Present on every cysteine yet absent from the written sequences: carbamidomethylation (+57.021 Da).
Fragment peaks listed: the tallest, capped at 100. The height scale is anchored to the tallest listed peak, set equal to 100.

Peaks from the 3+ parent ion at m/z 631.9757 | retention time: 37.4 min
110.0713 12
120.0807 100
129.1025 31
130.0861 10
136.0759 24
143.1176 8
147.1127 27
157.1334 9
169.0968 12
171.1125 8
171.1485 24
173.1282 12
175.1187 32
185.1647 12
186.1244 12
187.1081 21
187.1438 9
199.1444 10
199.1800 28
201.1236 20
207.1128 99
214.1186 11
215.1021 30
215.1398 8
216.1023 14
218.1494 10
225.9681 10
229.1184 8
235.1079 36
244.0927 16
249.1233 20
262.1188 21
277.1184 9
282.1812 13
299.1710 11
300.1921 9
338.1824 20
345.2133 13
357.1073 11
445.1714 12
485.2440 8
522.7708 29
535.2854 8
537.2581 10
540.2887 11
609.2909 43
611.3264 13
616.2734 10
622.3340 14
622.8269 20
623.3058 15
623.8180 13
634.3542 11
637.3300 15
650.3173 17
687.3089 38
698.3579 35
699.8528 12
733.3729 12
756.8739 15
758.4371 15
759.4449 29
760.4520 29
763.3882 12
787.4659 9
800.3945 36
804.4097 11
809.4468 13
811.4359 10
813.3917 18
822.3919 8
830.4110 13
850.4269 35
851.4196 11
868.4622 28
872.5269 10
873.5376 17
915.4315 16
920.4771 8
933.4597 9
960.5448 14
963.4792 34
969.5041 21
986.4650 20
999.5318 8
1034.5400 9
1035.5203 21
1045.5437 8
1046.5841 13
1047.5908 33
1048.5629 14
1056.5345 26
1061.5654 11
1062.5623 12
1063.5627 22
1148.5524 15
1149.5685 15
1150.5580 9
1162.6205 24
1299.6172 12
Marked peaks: 175.12 = y1; 540.29 = y4; 611.33 = y5; 698.36 = y6; 811.44 = y7; 868.46 = y8; 969.50 = y9; 1056.53 = y10; 1299.62 = y12; 650.32 = y12^2; 699.85 = y13^2; 756.87 = y14^2; 830.41 = y15^2; 235.11 = b2; 207.11 = a2; 110.07 = imm H; 120.08 = imm F
Leading candidate: SFFNVNESTGLSAEHVR 99%
Molecular formula: C82H124N24O28; Calculated mass: 1892.9017 Da; Matched intensity: 27%; Neutral mass: 1892.905 Da; Specificity: one end was not made by the enzyme; Stretches of unproven order: S1-F2, N6-E7, E14-V16

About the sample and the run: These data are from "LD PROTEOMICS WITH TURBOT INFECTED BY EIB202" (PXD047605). Organism of origin: Scophthalmus maximus. Recorded for this sample: material: liver lipid droplets; time: 48 hours post-injection; treatment: PBS injection (control). The protein sample was treated with trypsin for digestion. Instrument: Q Exactive HF (fragmentation by HCD).